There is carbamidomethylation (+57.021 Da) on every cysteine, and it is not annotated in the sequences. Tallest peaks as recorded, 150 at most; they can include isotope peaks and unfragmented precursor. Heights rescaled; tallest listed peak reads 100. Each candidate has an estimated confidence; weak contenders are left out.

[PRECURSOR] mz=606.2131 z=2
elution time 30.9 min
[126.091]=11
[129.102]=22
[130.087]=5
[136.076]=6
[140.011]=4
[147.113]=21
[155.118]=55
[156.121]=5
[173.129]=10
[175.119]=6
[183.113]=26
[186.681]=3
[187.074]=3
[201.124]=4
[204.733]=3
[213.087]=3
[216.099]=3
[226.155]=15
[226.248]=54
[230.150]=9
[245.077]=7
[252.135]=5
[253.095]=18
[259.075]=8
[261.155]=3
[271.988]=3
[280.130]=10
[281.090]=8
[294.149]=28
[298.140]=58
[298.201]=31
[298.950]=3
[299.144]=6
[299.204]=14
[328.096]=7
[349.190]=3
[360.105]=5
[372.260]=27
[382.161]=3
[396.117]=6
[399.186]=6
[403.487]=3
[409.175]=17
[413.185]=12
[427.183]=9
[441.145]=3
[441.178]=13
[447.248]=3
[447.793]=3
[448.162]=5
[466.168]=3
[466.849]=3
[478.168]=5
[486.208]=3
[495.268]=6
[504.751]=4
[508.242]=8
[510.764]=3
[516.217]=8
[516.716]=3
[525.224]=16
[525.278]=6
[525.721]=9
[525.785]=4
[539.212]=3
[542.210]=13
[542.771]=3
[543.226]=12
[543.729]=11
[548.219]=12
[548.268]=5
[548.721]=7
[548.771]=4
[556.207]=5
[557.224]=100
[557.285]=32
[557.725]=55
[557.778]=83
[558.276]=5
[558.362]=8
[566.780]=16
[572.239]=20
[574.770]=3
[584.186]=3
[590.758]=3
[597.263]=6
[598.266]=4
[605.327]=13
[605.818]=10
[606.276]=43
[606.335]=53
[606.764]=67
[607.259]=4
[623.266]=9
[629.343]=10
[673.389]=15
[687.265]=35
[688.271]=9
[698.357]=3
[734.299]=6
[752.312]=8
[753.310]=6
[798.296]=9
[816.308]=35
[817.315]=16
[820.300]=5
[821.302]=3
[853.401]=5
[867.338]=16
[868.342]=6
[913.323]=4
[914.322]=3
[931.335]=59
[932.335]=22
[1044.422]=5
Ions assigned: 147.113 -> y1 +K, 294.149 -> y2 +M[Oxidation], 409.175 -> y3 +D, 572.239 -> y4 +Y, 687.265 -> y5 +D, 816.308 -> y6 +E, 931.335 -> y7 +D, 466.168 -> y7++, 1044.422 -> y8 +L, 281.090 -> b2 +S[Phospho]L, 396.117 -> b3 +D, 129.102 -> y1-H2O, 130.087 -> y1-NH3, 230.150 -> y2-CH4SO, 508.242 -> y4-CH4SO, 623.266 -> y5-CH4SO, 752.312 -> y6-CH4SO, 798.296 -> y6-H2O, 867.338 -> y7-CH4SO, 913.323 -> y7-H2O, 183.113 -> b2-H3PO4, 298.140 -> b3-H3PO4, 427.183 -> b4-H3PO4, 542.210 -> b5-H3PO4, 820.300 -> b7-H3PO4, 140.011 -> a1, 253.095 -> a2, 557.224 -> parent-H3PO4++, 245.077 -> internal-DE, 360.105 -> internal-DED, 136.076 -> Y immonium, 299.144 -> b3-H3PO4 13C, 557.725 -> parent-H3PO4++ 13C, 688.271 -> y5 13C, 753.310 -> y6-CH4SO 13C, 817.315 -> y6 13C, 821.302 -> b7-H3PO4 13C, 868.342 -> y7-CH4SO 13C, 914.322 -> y7-H2O 13C, 932.335 -> y7 13C
Candidates:
  S[Phospho]LDEDYDM[Oxidation]K | very strong
Modifications: phosphorylation on S1 and oxidation on M8
Elemental formula: C46H71N10O24PS
Precursor error: +1.3 ppm
Matched intensity: 45%
Cleavages seen: 8 of 8
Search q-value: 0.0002
Measured neutral mass: 1210.412 Da
Order taken from the database: none

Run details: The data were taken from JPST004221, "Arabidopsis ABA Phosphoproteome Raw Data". Source organism: Arabidopsis thaliana. Recorded for this sample: strain: Col-0; genotype: wild type; material: root; treatment: abscisic acid (ABA); dose: 50 µM; time: 0 min; extract: phosphopeptide enrichment (HAMMOC). The enzyme used for digestion was trypsin. Instrument and fragmentation method: Q Exactive, HCD.